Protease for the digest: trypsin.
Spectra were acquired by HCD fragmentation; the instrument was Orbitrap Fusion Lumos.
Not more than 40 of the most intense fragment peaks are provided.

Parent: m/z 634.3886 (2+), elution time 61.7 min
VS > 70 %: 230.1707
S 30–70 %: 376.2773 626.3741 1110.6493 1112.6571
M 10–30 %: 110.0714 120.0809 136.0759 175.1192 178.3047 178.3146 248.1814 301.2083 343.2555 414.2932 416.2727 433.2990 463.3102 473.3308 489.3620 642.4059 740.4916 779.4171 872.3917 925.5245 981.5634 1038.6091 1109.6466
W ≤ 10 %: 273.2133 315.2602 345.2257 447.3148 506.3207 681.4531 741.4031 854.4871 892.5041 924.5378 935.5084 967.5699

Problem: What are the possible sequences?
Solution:
1) [TMT6plex]-ALLDYSK[TMT6plex] - 99%

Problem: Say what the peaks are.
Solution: Imm-Y (136.0759); tag ion (230.1707); a1 (273.2133); b1 (301.2083); y1 (376.2773); b2 (414.2932); y2 (463.3102); y3 (626.3741); b4 (642.4059); y4 (741.4031); y5 (854.4871); b6 (892.5041); y6 (967.5699)

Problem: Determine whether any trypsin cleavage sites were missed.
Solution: It has none.

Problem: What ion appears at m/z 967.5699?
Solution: That's y6 at m/z 967.5699, in other words the last 6 residues (LLDYSK), charge 1+.

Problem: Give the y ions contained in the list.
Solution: y1, y2, y3, y4, y5 and y6.